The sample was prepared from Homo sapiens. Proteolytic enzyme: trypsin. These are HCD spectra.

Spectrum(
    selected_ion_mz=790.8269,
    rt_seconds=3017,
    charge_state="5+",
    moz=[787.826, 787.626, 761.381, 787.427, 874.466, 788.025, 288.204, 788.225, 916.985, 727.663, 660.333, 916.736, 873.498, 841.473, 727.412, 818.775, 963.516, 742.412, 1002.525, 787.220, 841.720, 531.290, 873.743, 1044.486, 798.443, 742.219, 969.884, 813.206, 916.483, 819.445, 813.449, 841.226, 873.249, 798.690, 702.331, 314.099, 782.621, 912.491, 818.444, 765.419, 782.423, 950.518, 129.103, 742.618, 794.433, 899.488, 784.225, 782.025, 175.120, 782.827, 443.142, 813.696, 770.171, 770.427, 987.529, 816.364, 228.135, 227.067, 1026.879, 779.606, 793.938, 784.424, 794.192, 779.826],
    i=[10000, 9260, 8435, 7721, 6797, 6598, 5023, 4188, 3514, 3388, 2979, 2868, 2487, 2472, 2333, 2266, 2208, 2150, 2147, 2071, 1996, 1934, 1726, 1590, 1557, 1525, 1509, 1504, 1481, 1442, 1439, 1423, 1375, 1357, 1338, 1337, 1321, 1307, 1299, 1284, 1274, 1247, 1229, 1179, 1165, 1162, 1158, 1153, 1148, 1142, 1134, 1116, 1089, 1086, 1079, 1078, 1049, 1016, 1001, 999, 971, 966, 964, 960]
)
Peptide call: [+42.0106]-SDSEKLNLDSIIGRLLEVQGSRPGKNVQLTENEIR
Est. probability: 0.90
Mods: acetylation on the N-terminus
Elemental formula: C167H285N51O59
Calculated mass: 3949.0869 Da
Share of listed intensity explained: 55%
Protein's organism: Homo sapiens
Precursor neutral mass: 3949.098 Da
Identified fragments: y1 (175.120), b2-H2O (227.067), y2 (288.204), b3-H2O (314.099), b4-H2O (443.142), y4 (531.290), y5 (660.333), b6 (702.331), y6 (761.381), precursor-H2O^5+ (787.220), precursor-NH3^5+ (787.427), precursor-NH3^5+ M+1 (787.626), precursor-NH3^5+ M+2 (787.826), precursor-NH3^5+ M+3 (788.025), b22^3+ (818.444), b22^3+ M+1 (818.775), y7 (874.466), y16^2+ (899.488), b25^3+ (912.491), b26^3+ (950.518), b17^2+ (963.516), y8 (1002.525), b9 (1044.486)